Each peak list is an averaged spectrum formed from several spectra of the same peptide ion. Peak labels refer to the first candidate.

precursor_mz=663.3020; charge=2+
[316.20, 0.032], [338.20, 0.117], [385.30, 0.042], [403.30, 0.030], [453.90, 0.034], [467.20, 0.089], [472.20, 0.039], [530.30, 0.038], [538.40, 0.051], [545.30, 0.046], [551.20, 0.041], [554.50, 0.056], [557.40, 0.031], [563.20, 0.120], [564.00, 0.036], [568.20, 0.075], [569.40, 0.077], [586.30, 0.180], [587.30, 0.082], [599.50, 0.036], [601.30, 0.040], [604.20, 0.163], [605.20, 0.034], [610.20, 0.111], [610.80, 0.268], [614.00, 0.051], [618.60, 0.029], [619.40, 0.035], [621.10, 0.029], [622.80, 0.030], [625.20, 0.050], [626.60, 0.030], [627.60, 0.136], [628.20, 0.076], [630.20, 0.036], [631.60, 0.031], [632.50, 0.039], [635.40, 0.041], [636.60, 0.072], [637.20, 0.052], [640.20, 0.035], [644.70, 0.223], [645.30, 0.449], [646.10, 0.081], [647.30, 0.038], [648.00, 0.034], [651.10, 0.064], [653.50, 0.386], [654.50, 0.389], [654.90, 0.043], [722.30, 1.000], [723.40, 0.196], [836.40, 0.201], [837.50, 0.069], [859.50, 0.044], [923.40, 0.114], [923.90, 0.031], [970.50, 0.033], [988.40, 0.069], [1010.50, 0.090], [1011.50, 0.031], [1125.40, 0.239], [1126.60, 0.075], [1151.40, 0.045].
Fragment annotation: y2 338.20, y3 467.20, y5 625.20, y6 722.30, y7 836.40, y8 923.40, y9 1010.50, y10 1125.40, y10^2 563.20, b3 316.20, b4 403.30, b6 604.20, b9 859.50, b10 988.40, b11 1151.40, y11-H2O^2 610.80, b4-H2O 385.30, b5-H2O 472.20, b6-H2O 586.30, precursor-H2O^2 654.50, b6-H2O+i 587.30, b6+i 605.20, y6+i 723.40, y7+i 837.50, y9+i 1011.50, y10+i 1126.60
Call: SIDSSNPSAEYR (99%)
Formula: C54H84N16O23 | Source protein: Uncharacterized HTH La-type RNA-binding protein C1527.03 (SPAC1527.03, Q9P6K0) | Taxon: Schizosaccharomyces pombe | Order taken from the database: S1-I2, S8-A9

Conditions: The sample material stems from Schizosaccharomyces pombe. Fragment ions were generated by CID. Expect fragment mass errors of up to 0.5 m/z.